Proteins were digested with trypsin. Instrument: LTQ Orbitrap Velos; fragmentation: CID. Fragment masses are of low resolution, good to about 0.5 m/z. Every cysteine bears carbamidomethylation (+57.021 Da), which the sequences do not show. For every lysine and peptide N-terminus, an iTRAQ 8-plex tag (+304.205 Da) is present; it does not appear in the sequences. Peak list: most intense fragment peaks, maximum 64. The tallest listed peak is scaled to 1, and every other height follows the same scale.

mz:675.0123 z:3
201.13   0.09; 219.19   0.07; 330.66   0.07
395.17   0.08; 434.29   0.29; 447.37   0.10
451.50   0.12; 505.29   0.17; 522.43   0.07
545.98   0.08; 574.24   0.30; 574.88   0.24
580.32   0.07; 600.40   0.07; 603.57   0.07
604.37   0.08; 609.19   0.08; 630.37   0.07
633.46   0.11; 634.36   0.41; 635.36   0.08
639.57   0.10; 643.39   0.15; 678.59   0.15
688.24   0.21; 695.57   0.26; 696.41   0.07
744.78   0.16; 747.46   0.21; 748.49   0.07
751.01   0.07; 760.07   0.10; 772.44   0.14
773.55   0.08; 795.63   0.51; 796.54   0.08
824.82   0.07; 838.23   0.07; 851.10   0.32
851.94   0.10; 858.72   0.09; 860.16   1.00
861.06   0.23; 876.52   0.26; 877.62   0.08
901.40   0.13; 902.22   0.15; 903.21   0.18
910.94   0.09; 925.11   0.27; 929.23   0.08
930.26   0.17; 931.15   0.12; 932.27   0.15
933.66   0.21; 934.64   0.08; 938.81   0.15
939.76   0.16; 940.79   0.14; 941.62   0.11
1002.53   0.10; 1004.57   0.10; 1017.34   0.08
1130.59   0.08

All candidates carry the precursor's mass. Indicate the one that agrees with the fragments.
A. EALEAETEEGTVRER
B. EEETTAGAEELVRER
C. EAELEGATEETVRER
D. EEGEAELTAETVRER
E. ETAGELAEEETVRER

C, sequence EAELEGATEETVRER. Matches among the b and y ions: 9 for A, 5 for B, 16 for C, 6 for D and 7 for E.

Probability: 99%
Annotated peaks: 860.16 is b_13^2+; 795.63 is y_14^2+; 634.36 is b_3; 574.24 is y_10^2+; 434.29 is b_1; 925.11 is b_14^2+; 876.52 is b_5; 695.57 is y_12^2+; 747.46 is b_4; 933.66 is b_6; 505.29 is b_2; 643.39 is y_5-NH3; 772.44 is y_6-NH3; 1002.53 is y_8-NH3; 760.07 is y_13^2+; 1004.57 is b_7; 934.64 is b_6 13C; 635.36 is b_3 13C; 877.62 is b_5 13C; 395.17 is y_6^2+; 545.98 is y_9^2+; 1130.59 is y_10-NH3; 330.66 is y_5^2+; 751.01 is y_13-H2O^2+; 748.49 is b_4 13C